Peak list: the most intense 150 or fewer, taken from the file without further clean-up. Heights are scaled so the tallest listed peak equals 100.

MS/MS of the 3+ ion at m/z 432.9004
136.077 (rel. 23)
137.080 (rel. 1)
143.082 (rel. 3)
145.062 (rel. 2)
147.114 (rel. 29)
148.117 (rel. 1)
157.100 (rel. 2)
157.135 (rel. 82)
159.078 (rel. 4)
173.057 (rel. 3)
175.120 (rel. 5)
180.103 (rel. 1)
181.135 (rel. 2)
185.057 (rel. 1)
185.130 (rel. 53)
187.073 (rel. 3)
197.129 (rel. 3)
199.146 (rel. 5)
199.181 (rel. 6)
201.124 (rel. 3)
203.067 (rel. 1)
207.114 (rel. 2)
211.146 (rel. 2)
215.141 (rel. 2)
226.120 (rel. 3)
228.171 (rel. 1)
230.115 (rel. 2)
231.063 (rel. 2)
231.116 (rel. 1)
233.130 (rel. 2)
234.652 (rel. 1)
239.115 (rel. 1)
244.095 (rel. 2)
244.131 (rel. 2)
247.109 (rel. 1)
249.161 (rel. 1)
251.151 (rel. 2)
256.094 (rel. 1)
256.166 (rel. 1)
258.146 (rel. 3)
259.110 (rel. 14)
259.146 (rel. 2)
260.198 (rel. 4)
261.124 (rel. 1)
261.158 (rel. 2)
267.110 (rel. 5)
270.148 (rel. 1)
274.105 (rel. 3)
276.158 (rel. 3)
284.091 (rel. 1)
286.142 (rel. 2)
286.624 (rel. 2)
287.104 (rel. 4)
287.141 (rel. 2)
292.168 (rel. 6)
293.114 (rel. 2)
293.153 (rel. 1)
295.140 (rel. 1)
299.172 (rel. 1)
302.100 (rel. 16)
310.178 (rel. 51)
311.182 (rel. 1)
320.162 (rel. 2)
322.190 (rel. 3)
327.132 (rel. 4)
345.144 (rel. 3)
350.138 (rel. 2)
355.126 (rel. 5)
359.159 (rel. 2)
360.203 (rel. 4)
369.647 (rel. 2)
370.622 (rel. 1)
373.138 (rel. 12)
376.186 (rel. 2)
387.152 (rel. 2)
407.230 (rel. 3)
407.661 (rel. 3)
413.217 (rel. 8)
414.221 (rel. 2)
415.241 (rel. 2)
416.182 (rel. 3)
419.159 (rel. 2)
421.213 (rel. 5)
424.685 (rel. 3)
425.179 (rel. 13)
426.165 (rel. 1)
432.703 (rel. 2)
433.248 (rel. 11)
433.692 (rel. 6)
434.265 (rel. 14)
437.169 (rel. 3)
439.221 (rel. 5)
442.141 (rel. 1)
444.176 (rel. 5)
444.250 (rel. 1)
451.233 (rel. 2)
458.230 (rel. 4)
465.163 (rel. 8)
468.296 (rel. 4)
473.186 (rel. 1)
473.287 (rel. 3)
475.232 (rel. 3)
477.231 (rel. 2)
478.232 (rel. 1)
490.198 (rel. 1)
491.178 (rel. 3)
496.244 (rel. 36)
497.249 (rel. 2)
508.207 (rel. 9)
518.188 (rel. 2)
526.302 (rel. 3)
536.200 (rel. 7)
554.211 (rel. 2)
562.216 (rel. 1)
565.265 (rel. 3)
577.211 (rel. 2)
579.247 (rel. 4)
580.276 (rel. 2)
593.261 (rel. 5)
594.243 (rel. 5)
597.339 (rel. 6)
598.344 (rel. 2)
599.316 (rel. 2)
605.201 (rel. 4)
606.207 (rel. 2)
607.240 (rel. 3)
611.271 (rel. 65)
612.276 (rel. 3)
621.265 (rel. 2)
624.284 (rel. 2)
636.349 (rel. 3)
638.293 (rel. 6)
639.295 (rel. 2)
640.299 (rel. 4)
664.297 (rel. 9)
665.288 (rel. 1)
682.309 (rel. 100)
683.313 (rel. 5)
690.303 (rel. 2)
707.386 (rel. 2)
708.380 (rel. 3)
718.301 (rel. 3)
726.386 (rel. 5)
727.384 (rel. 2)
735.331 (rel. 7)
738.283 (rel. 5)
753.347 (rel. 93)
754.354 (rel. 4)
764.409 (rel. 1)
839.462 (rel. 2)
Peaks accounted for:
mz,ion
147.114,y1 +K
276.158,y2 +E
413.217,y3 +H
207.114,y3^2
526.302,y4 +L
597.339,y5 +A
299.172,y5^2
726.386,y6 +E
839.462,y7 +I
599.316,y10^2 +KDD
228.171,b2 +VK
458.230,b4 +DD
258.146,y2-18
708.380,y6-18
211.146,b2-17
148.117,y1 13C
414.221,y3 13C
598.344,y5 13C
727.384,y6 13C
Call: VKDDIEALHEK (fairly high, 90%)
Error: +5.6 ppm
Bonds covered: 9 of 10
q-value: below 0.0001
Neutral mass: 1295.679 Da

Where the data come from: The sample was obtained from Bombyx mori. The sample: material: whole animal; time: egg, freshly laid (white); stage: egg. The peptides come from proteins digested with trypsin. The instrument in this experiment was Orbitrap Exploris 480; ions were fragmented by HCD.